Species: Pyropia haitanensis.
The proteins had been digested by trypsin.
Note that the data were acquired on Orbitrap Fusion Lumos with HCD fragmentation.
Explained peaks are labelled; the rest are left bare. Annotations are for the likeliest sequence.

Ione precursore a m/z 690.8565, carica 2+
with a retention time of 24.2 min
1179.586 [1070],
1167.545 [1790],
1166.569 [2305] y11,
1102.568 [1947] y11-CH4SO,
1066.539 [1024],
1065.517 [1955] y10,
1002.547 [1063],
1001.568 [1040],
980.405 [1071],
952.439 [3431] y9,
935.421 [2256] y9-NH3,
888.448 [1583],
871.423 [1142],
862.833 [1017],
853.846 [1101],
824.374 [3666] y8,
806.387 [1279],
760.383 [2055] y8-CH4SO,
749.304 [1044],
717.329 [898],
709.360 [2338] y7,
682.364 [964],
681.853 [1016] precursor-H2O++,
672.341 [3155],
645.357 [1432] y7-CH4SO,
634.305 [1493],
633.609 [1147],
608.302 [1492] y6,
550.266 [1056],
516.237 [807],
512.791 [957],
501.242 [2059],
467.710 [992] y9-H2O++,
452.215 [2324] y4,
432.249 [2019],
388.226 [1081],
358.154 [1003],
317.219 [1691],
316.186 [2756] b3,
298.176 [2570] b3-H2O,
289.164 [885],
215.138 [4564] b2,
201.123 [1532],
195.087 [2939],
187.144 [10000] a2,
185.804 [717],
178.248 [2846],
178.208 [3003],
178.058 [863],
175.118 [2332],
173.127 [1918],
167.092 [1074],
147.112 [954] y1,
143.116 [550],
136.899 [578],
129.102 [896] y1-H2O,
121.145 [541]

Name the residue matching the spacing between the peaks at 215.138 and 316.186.
The two peaks differ by 101.048; this matches threonine (T), residue mass 101.048.

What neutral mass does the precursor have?
1379.698 Da. Working: subtract the proton mass 1.00728 from the m/z, then multiply by 2.

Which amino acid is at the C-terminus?
K, that is, lysine.

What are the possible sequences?
TLTLQDTGVGM[Oxidation]TK (prob. 0.99)

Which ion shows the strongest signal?
The peak at m/z 187.144 is a2: the first 2 residues (TL), charge 1+, minus CO.

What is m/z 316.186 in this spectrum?
m/z 316.186, ion b3, the first 3 residues (TLT), charge 1+.